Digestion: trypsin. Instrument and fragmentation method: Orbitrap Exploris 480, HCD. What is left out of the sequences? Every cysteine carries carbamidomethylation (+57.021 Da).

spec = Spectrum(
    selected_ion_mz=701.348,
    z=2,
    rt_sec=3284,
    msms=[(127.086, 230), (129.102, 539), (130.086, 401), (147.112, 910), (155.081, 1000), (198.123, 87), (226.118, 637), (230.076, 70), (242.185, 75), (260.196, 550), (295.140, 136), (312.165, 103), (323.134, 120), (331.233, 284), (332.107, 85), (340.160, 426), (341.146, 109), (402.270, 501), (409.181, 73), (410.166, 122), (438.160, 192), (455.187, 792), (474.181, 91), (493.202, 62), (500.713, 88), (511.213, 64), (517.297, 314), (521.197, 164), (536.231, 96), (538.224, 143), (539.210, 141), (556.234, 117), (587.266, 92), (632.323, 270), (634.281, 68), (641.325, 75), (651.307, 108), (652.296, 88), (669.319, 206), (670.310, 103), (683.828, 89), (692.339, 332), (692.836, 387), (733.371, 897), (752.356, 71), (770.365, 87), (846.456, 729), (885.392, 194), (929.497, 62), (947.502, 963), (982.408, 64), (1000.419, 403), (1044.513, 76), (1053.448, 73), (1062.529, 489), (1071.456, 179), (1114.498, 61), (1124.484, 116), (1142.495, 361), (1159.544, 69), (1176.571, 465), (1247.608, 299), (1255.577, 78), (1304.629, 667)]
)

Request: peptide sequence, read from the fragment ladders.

The 2+ precursor at m/z 701.348 corresponds to a neutral mass of 1400.681 Da.

From a start of water plus a proton (19.018), the y ions read from the C-terminal end:
y1 147.112: +128.094 = K
y2 260.196: +113.084 = L/I
y3 331.233: +71.037 = A
y4 402.270: +71.037 = A
y5 517.297: +115.027 = D
y6 632.323: +115.026 = D
y7 733.371: +101.048 = T
y8 846.456: +113.085 = L/I
y9 947.502: +101.046 = T
y10 1062.529: +115.027 = D
y11 1176.571: +114.042 = N
y12 1247.608: +71.037 = A
y13 1304.629: +57.021 = G
Final y -> MH+: 97.06 = P

b ions, from the N-terminus, starting at a proton (1.007):
b2 155.081: +154.074 = possibly G + P (order not shown)
b3 226.118: +71.037 = A
b4 340.160: +114.042 = N
b5 455.187: +115.027 = D
b6 556.234: +101.047 = T
b7 669.319: +113.085 = L/I
b8 770.365: +101.046 = T
b9 885.392: +115.027 = D
b10 1000.419: +115.027 = D
b11 1071.456: +71.037 = A
b12 1142.495: +71.039 = A
b13 1255.577: +113.082 = L/I
Taking water and the last b ion from MH+ leaves 128.10 = K

For the matched peptide, PGANDTLTDDAALK, the calculated mass is 1400.678 Da. Caveat: nothing in these steps tells L from I.

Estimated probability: 99%
Fragment ions: 127.086 (a2); 129.102 (y1-H2O); 130.086 (y1-NH3); 147.112 (y1); 155.081 (b2); 198.123 (a3); 226.118 (b3); 230.076 (internal ND); 242.185 (y2-H2O); 260.196 (y2); 312.165 (a4); 323.134 (b4-NH3); 331.233 (y3); 332.107 (internal TDD); 340.160 (b4); 402.270 (y4); 438.160 (b5-NH3); 455.187 (b5); 517.297 (y5); 538.224 (b6-H2O); 539.210 (b6-NH3); 556.234 (b6); 632.323 (y6); 641.325 (a7); 651.307 (b7-H2O); 652.296 (b7-NH3); 669.319 (b7); 692.339 (precursor-H2O²⁺); 692.836 (precursor-NH3²⁺); 733.371 (y7); 752.356 (b8-H2O); 770.365 (b8); 846.456 (y8); 885.392 (b9); 929.497 (y9-H2O); 947.502 (y9); 982.408 (b10-H2O); 1000.419 (b10); 1044.513 (y10-H2O); 1053.448 (b11-H2O); 1062.529 (y10); 1071.456 (b11); 1114.498 (a12); 1124.484 (b12-H2O); 1142.495 (b12); 1159.544 (y11-NH3); 1176.571 (y11); 1247.608 (y12); 1255.577 (b13); 1304.629 (y13)